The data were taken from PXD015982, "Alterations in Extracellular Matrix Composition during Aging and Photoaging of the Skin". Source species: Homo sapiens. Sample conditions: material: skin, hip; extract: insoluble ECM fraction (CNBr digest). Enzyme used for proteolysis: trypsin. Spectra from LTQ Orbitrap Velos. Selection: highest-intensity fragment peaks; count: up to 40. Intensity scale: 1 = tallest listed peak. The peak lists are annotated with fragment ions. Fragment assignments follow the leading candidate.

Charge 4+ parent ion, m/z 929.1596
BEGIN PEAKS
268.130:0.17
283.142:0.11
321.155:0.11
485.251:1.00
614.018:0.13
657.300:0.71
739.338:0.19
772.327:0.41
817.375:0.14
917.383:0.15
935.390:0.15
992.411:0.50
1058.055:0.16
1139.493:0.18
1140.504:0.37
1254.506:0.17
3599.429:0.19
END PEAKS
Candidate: unassigned